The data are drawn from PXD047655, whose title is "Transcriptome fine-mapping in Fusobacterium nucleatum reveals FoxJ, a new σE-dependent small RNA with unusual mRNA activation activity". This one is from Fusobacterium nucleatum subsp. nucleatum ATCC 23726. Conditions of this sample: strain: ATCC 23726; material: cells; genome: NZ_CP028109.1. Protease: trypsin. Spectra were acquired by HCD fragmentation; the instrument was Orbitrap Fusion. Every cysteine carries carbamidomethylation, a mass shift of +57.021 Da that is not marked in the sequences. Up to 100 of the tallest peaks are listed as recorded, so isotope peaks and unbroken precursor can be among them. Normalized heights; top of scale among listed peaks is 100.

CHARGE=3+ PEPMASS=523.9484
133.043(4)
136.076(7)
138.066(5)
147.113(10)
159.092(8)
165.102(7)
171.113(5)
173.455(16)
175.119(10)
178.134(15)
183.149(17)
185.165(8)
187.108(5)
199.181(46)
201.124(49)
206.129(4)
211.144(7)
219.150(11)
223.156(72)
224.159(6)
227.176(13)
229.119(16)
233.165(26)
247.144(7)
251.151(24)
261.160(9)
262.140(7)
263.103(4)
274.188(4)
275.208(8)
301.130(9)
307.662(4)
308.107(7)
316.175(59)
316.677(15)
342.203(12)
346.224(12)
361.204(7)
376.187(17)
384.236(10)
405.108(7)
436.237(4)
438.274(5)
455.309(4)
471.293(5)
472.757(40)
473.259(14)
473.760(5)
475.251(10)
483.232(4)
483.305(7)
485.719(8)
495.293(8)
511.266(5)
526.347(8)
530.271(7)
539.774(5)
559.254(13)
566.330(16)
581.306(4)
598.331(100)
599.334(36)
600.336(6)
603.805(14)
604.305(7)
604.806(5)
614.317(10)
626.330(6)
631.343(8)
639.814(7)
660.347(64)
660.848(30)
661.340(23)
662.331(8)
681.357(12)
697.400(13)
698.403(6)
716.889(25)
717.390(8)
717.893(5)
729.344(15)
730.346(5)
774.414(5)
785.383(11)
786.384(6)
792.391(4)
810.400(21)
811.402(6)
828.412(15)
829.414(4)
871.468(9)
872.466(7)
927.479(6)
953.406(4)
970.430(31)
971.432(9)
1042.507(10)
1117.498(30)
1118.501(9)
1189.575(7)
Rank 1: HILFDVVDNRWR - 99%
Chemical formula: C72H108N22O18
Monoisotopic mass: 1568.8212 Da
Taxon: Fusobacterium nucleatum
Order not shown by the fragments: V6-D8, N9-W11
Annotated peaks: 598.331 is a5; 223.156 is a2; 660.347 is y10^2; 316.175 is y4^2; 472.757 is y7^2; 599.334 is a5+i; 660.848 is y10^2+i; 716.889 is y11^2; 251.151 is b2; 376.187 is internal LFD; 316.677 is y4^2+i; 729.344 is y5-NH3; 828.412 is y6-NH3; 473.259 is y7^2+i; 603.805 is y9^2; 346.224 is b3-H2O; 175.119 is y1; 1042.507 is y8-NH3; 614.317 is y4-NH3; 159.092 is W immonium; 631.343 is y4; 717.390 is y11^2+i; 530.271 is y8^2; 1189.575 is y9-NH3; 604.305 is y9^2+i; 626.330 is b5; 600.336 is a5+2i; 224.159 is a2+i; 927.479 is y7-NH3; 717.893 is y11^2+2i; 730.346 is y5-NH3+i; 473.760 is y7^2+2i; 604.806 is y9^2+2i; 829.414 is y6-NH3+i; 307.662 is y4-NH3^2
Probable second peptide in the scan: LLDIFCEDAGYKK/3 at m/z 524.60, with 147.113 is y1; 227.176 is b2; 275.208 is y2; 342.203 is b3; 438.274 is y3; 495.293 is y4; 566.330 is y5; 681.357 is y6; 810.400 is y7; 970.430 is y8; 1117.498 is y9